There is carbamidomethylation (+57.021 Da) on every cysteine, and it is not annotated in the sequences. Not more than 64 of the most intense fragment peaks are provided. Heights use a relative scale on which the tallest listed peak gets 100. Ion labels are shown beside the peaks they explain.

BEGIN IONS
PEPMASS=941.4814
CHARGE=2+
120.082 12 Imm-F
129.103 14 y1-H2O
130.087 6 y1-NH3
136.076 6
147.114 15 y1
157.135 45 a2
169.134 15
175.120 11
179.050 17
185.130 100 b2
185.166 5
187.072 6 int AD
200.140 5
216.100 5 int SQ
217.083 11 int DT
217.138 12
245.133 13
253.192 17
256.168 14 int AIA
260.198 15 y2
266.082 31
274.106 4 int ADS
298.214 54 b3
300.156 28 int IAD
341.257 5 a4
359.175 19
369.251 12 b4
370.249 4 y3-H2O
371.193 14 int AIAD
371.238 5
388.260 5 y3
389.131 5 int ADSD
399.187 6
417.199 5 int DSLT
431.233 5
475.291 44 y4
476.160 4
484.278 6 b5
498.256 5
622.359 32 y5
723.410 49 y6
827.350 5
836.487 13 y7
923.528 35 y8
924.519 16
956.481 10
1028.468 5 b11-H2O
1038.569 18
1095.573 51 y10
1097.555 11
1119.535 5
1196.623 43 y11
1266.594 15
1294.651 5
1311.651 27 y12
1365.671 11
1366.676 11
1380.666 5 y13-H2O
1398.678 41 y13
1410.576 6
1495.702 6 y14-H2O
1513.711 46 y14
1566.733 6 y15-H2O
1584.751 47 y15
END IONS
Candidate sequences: {"LAIADSDTGDSLTFSQLK": "99%"}
Mods: none
Elemental formula: C81H132N20O31
Calculated mass: 1880.9367 Da
Precursor error: +6.1 ppm
Intensity explained: 74%
Backbone bonds with an ion: 15 of 17
Measured neutral mass: 1880.948 Da
Stretches of unproven order: L1-A2, G9-D10

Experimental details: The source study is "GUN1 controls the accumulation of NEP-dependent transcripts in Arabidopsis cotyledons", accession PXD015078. The sample comes from Arabidopsis thaliana. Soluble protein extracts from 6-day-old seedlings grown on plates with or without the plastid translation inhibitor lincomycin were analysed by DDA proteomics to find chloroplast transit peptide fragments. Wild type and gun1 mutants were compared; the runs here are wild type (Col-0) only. Conditions of this sample: strain: Col-0; genotype: wild type; material: seedlings (cotyledons); treatment: none (no lincomycin); time: 6 days after sowing; extract: soluble protein fraction. Proteolysis was carried out with trypsin. Acquisition instrument: Q Exactive.